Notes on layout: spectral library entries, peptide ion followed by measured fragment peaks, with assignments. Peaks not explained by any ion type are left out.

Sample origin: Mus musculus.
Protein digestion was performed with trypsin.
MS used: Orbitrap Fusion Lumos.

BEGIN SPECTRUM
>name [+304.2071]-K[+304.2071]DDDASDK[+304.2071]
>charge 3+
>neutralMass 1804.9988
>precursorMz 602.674
#mz, INTENSITY [%], label
305.214, 63, cleaved tag
426.774, 15, b2(2+)
451.319, 100, y1
566.345, 17, y2
653.377, 21, y3
724.414, 51, y4
839.440, 34, y5
954.467, 26, y6
967.569, 23, b3
1069.492, 15, y7
1082.594, 49, b4
1355.690, 22, b7
1806.002, 26, precursor
END SPECTRUM
Match probability: 0.99

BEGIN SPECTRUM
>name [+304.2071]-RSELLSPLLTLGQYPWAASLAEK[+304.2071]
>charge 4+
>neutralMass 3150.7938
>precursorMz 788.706
#mz, INTENSITY [%], label
136.075, 45, imm. Y
159.091, 12, imm. W
183.148, 6, PL-CO internal
211.143, 6, PL internal
256.143, 22, PW-CO internal
284.138, 25, PW internal
299.170, 9, LGQ internal
305.213, 15, cleaved tag
355.175, 21, PWA internal
426.213, 9, PWAA internal
451.319, 64, y1
562.350, 8, y2-H2O
580.361, 42, y2
651.398, 60, y3
851.513, 19, y5
903.552, 11, b5
922.551, 13, y6
990.587, 21, b6
1087.641, 8, b7
1172.728, 14, a8
1200.724, 67, b8
1276.718, 6, y9
1285.814, 12, a9
1313.808, 77, b9
1396.845, 81, b10-H2O
1414.855, 84, b10
1499.938, 6, a11
1509.928, 26, b11-H2O
1527.946, 33, b11
1584.960, 55, b12
1685.023, 19, a13
1713.018, 100, b13
1848.088, 22, a14
1876.081, 58, b14
END SPECTRUM
Match probability: 0.99